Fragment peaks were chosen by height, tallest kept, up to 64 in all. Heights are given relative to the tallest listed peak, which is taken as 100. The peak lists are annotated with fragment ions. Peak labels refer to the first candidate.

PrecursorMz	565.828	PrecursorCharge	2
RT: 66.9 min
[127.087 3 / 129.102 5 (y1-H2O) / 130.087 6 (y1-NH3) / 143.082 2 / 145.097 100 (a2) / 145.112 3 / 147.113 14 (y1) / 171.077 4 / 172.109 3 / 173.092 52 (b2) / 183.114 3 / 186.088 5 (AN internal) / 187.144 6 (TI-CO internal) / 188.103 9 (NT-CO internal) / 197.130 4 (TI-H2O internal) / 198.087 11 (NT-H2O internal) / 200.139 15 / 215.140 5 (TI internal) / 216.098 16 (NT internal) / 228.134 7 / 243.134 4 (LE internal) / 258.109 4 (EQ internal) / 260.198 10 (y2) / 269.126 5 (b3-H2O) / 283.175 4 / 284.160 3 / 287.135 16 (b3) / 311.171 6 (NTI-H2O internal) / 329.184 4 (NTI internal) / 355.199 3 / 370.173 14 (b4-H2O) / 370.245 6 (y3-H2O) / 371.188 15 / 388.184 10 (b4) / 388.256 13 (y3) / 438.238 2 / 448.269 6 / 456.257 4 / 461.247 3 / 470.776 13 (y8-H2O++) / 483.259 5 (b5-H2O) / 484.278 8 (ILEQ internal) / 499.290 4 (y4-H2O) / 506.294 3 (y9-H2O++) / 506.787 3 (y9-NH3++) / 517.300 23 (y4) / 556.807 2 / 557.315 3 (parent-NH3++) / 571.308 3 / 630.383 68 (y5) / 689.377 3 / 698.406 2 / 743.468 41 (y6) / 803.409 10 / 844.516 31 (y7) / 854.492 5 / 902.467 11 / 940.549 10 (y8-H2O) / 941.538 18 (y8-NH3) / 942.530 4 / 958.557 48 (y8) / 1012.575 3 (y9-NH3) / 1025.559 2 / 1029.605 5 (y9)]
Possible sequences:
1. TANTILEQIK (confidence 99%)
Mods: none; Share of listed intensity explained: 84%; Cleavages seen: 9 of 9; Source protein: Apolipoprotein B-100 (BV898_00099, A0A1W0XEP6); Location: 3041-3050; Taxon: Hypsibius exemplaris; Observed mass: 1129.641 Da

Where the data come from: The study covers Ramazzottius varieornatus and Hypsibius exemplaris. Storage cells from 100 starved adults per replicate isolated in HBSS, filtered (35 µm), processed with iST kit (lysis, trypsin digestion); nanoLC C18 120 min gradient, Orbitrap Exploris 480 with FAIMS (CV -45/-60), DDA HCD. Sample conditions: material: storage cells; treatment: starved 48 h. Digest: trypsin. The measurements used Orbitrap Exploris 480 as the mass spectrometer and HCD for fragmentation.